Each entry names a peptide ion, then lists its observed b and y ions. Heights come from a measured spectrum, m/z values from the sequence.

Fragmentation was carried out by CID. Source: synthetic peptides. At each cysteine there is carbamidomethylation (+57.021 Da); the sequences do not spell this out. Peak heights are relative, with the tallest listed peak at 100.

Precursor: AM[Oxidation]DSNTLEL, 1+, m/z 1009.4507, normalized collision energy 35
334.107 4 b3
421.139 5 b4
475.276 1 y4
535.182 15 b5
589.319 4 y5
636.229 23 b6
676.351 5 y6
749.313 72 b7
791.378 6 y7
878.356 100 b8
938.414 1 y8

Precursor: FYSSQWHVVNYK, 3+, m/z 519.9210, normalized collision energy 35
147.113 1 y1
155.592 1 y2(2+)
262.147 1 y4(2+)
310.176 1 y2
311.139 16 b2
380.211 1 y6(2+)
398.171 2 b3
424.219 1 y3
473.251 2 y7(2+)
485.203 1 b4
523.287 1 y4
537.280 1 y8(2+)
567.772 1 b9(2+)
580.796 5 y9(2+)
613.262 1 b5
622.356 2 y5
624.312 47 y10(2+)
624.793 100 b10(2+)
705.844 22 y11(2+)
706.325 22 b11(2+)
759.415 1 y6
799.341 1 b6
936.400 1 b7
945.494 1 y7
1073.553 1 y8
1134.537 1 b9
1160.585 1 y9
1247.617 1 y10
1248.580 1 b10

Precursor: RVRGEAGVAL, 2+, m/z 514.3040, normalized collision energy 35
203.139 21 y2
256.177 5 b2
299.675 63 b5(2+)
302.207 1 y3
335.193 9 b6(2+)
359.229 1 y4
363.704 46 b7(2+)
412.278 14 b3
413.238 100 b8(2+)
430.266 5 y5
448.757 97 b9(2+)
469.299 5 b4
559.309 1 y6
598.342 6 b5
616.330 2 y7
669.379 1 b6
726.401 5 b7
772.431 4 y8
825.469 8 b8
871.500 10 y9
896.506 3 b9

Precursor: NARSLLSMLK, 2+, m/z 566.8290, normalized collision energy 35
186.087 1 b2
260.197 19 y2
296.180 1 y5(2+)
328.198 1 b6(2+)
342.188 4 b3
371.714 3 b7(2+)
391.237 10 y3
396.238 1 y7(2+)
429.220 2 b4
437.234 5 b8(2+)
474.289 2 y8(2+)
478.269 22 y4
493.776 2 b9(2+)
542.305 8 b5
591.353 6 y5
655.389 26 b6
704.438 2 y6
742.421 35 b7
791.470 9 y7
873.461 100 b8
947.571 1 y8
986.545 90 b9
1018.608 1 y9

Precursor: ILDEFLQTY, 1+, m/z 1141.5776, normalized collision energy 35
342.202 3 b3
411.187 4 y3
471.245 7 b4
524.271 3 y4
618.313 42 b5
671.340 6 y5
731.397 59 b6
800.383 3 y6
859.456 100 b7
915.409 7 y7
960.504 83 b8
1028.494 1 y8

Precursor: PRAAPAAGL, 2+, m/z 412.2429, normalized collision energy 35
132.102 13 y1
189.123 50 y2
247.148 1 b5(2+)
254.161 2 b2
260.160 16 y3
282.666 2 b6(2+)
318.185 30 b7(2+)
325.198 1 b3
331.198 1 y4
346.696 100 b8(2+)
363.716 1 y8(2+)
396.235 25 b4
428.250 23 y5
493.288 2 b5
499.287 1 y6
564.325 42 b6
570.325 1 y7
635.362 98 b7
692.384 56 b8
726.426 1 y8

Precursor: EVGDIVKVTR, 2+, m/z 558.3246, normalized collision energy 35
175.119 6 y1
229.118 4 b2
276.167 19 y2
286.140 3 b3
301.703 2 y5(2+)
358.245 32 y6(2+)
371.211 1 b7(2+)
375.235 31 y3
401.167 6 b4
415.758 10 y7(2+)
444.269 100 y8(2+)
471.269 1 b9(2+)
493.803 61 y9(2+)
503.330 60 y4
514.251 11 b5
602.398 69 y5
613.319 5 b6
715.482 31 y6
741.414 1 b7
830.509 6 y7
840.483 3 b8
887.531 51 y8
941.530 4 b9
986.599 1 y9

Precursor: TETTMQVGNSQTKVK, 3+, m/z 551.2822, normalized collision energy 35
231.098 9 b2
238.166 1 y4(2+)
246.181 1 y2
302.195 1 y5(2+)
332.145 1 b3
345.711 1 y6(2+)
402.732 1 y7(2+)
431.243 1 y8(2+)
433.193 1 b4
475.324 1 y4
480.777 1 y9(2+)
544.807 4 y10(2+)
564.233 1 b5
603.382 1 y5
610.327 5 y11(2+)
660.851 11 y12(2+)
690.414 1 y6
692.292 1 b6
703.833 1 b13(2+)
711.375 100 y13(2+)
753.367 1 b14(2+)
775.896 3 y14(2+)
791.360 1 b7
804.457 1 y7
848.382 1 b8
861.479 1 y8
960.547 1 y9
962.425 1 b9
1088.606 1 y10
1177.515 1 b11
1219.646 1 y11
1278.563 1 b12
1406.658 1 b13

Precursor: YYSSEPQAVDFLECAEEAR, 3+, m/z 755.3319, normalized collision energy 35
246.156 18 y2
288.143 8 y5(2+)
327.134 11 b2
368.158 20 y6(2+)
375.199 60 y3
414.166 10 b3
432.679 26 y7(2+)
489.221 17 y8(2+)
501.198 15 b4
504.241 69 y4
562.756 27 y9(2+)
575.278 49 y5
620.269 62 y10(2+)
630.241 47 b5
669.803 38 y11(2+)
705.322 57 y12(2+)
727.293 45 b6
735.309 91 y6
769.351 33 y13(2+)
817.878 60 y14(2+)
855.352 7 b7
864.352 100 y7
926.389 38 b8
969.431 53 y17(2+)
977.436 50 y8
1025.457 28 b9
1124.504 8 y9
1140.484 11 b10
1239.531 30 y10
1287.553 9 b11
1338.599 1 y11
1400.637 13 b12

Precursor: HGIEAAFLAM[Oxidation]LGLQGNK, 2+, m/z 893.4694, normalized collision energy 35
261.156 1 y2
308.172 9 b3
318.177 14 y3
420.224 3 b8(2+)
437.214 23 b4
438.734 5 y8(2+)
446.236 16 y4
455.743 3 b9(2+)
474.253 1 y9(2+)
508.251 25 b5
529.260 6 b10(2+)
530.795 2 y10(2+)
559.320 24 y5
579.289 53 b6
585.802 3 b11(2+)
614.313 6 b12(2+)
616.341 62 y6
639.847 2 y12(2+)
726.357 60 b7
729.425 37 y7
739.887 3 y14(2+)
763.395 11 b15(2+)
796.429 16 y15(2+)
820.417 15 b16(2+)
824.940 4 y16(2+)
839.441 93 b8
876.461 62 y8
910.478 40 b9
947.498 100 y9
1057.514 26 b10
1060.582 73 y10
1170.598 44 b11
1207.650 73 y11
1227.619 24 b12
1278.688 42 y12
1340.703 27 b13
1349.725 30 y13
1468.762 34 b14
1478.767 30 y14
1525.783 8 b15
1591.851 16 y15
1639.826 8 b16
1648.873 8 y16

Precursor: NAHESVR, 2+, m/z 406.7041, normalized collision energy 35
175.119 3 y1
186.087 2 b2
226.598 1 b4(2+)
274.187 1 y2
314.164 100 y5(2+)
319.648 1 b6(2+)
323.146 6 b3
349.683 12 y6(2+)
361.219 6 y3
452.189 3 b4
490.262 18 y4
539.221 1 b5
627.321 14 y5
638.289 2 b6
698.358 1 y6

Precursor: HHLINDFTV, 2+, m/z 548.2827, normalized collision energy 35
219.134 11 y2
251.150 1 b4(2+)
275.125 2 b2
308.172 1 b5(2+)
365.685 6 b6(2+)
366.202 6 y3
388.209 1 b3
439.219 14 b7(2+)
481.229 48 y4
489.743 100 b8(2+)
501.293 7 b4
595.272 3 y5
615.336 3 b5
708.356 1 y6
730.363 8 b6
821.440 1 y7
877.432 27 b7
958.499 1 y8
978.479 3 b8

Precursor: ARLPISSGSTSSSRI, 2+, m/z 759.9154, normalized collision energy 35
228.146 8 b2
341.230 9 b3
369.193 1 y7(2+)
375.235 2 y3
438.282 1 b4
441.220 2 y9(2+)
462.267 3 y4
541.278 4 y11(2+)
549.299 5 y5
551.366 12 b5
589.804 17 y12(2+)
616.318 2 b13(2+)
638.398 9 b6
646.346 14 y13(2+)
650.347 4 y6
694.368 100 b14(2+)
724.397 48 y14(2+)
725.430 25 b7
782.452 7 b8
794.400 12 y8
869.484 2 b9
881.432 14 y9
968.464 30 y10
970.532 13 b10
1057.564 7 b11
1081.548 4 y11
1144.596 9 b12
1178.601 49 y12
1231.628 5 b13
1291.685 21 y13